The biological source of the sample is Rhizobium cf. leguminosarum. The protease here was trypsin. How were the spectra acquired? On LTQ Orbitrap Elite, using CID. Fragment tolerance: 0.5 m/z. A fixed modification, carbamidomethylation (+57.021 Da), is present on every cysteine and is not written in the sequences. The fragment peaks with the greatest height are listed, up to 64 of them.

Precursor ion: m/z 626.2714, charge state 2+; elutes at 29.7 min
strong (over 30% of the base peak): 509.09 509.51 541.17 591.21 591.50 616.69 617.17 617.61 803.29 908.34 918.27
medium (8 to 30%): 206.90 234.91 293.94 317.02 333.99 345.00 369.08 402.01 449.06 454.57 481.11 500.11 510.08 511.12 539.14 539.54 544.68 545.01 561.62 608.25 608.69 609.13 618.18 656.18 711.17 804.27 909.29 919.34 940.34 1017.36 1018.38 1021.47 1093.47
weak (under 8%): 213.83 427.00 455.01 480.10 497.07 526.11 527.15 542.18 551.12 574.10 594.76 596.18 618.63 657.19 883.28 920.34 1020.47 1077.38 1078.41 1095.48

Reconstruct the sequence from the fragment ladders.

The precursor sits at m/z 626.2714 with charge 2+, so the neutral mass is 1250.528 Da.

y series | from C-terminus | start H2O + H+ (19.018):
y? 369.08: +350.06 = a gap, not read here
y? 541.17: +172.09 = a gap consistent with A + T, or D + G
y? 656.18: +115.01 = D
y? 803.29: +147.11 = F
y? 918.27: +114.98 = D
y? 1017.36: +99.09 = V
Subtracting the last y ion from MH+: 234.18 = a gap consistent with A + Y, or F + S, or H + P, or M(+15.99) + S

The b ladder begins at 1.007 (a proton) and is read from the N-terminus:
b2 234.91: +233.90 = a gap consistent with A + Y, or F + S, or H + P, or M(+15.99) + S
b3 333.99: +99.08 = V
b4 449.06: +115.07 = D
b5 596.18: +147.12 = F
b6 711.17: +114.99 = D
b8 883.28: +172.11 = a gap consistent with A + T, or D + G
b9 940.34: +57.06 = G
b10 1077.38: +137.04 = H
Going from the last b ion to the whole peptide (MH+ minus water): 156.14 = R

Combined: <233.90>VDFD<172.11>GHR. These steps give only the mass of each gap.

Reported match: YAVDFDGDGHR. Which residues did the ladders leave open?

233.90: YA, 234.100 by calculation
172.11: GD, 172.048 by calculation
Total: 1250.532 Da calculated, 1250.528 Da from the precursor.

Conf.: secure, 99%
Interpreted peaks:
206.90 → a2
234.91 → b2
333.99 → b3
369.08 → y3
402.01 → y7^2
449.06 → b4
509.09 → y9^2
539.14 → b10^2
541.17 → y5
542.18 → y5+i
544.68 → y10^2
596.18 → b5
617.17 → precursor-18^2
656.18 → y6
657.19 → y6+i
711.17 → b6
803.29 → y7
804.27 → y7+i
883.28 → b8
918.27 → y8
919.34 → y8+i
940.34 → b9
1017.36 → y9
1018.38 → y9+i
1077.38 → b10
1078.41 → b10+i